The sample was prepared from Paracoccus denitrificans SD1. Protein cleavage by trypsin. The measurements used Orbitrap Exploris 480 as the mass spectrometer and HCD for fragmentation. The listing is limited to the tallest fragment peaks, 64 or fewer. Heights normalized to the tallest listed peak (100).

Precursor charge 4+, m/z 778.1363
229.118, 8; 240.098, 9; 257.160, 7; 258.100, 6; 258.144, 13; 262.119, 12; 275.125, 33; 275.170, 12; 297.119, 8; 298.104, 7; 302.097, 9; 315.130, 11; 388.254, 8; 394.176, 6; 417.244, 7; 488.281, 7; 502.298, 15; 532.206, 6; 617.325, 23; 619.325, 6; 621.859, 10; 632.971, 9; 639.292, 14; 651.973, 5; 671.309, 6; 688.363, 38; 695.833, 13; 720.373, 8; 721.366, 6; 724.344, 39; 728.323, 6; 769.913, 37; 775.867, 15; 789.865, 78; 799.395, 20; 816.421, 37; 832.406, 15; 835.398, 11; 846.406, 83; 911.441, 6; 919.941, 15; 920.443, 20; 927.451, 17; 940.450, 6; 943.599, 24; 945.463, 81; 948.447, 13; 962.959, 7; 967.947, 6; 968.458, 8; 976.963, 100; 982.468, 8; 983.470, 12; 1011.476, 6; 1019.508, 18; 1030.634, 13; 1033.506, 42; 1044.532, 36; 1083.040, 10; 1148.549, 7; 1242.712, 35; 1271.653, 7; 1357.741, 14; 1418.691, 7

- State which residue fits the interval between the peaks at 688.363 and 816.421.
  The spacing of 128.058 matches glutamine (Q), whose residue mass is 128.059.

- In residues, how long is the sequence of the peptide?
  It contains 28 residues.

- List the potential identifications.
  HHHEVATAQHELGMIFGGLVEQADNIQK [high]

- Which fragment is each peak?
  275.170 -> y2, 388.254 -> y3, 502.298 -> y4, 617.325 -> y5, 688.363 -> y6, 816.421 -> y7, 945.463 -> y8, 1044.532 -> y9, 1271.653 -> y12, 275.125 -> b2, 1011.476 -> b9, 639.292 -> b11 2+, 695.833 -> b12 2+, 724.344 -> b13 2+, 789.865 -> b14 2+, 846.406 -> b15 2+, 919.941 -> b16 2+, 948.447 -> b17 2+, 976.963 -> b18 2+, 1033.506 -> b19 2+, 1083.040 -> b20 2+, 257.160 -> y2-H2O, 258.144 -> y2-NH3, 799.395 -> y7-NH3, 927.451 -> y8-H2O, 394.176 -> b3-H2O, 229.118 -> internal-EV, 262.119 -> internal-FGG, 920.443 -> b16 2+ isotope
Likely interfering peptide: QADPDSPFAILAALK, 2+, precursor 778.92. Ions: 315.130 -> b3, 943.599 -> y9, 1030.634 -> y10, 1242.712 -> y12, 1357.741 -> y13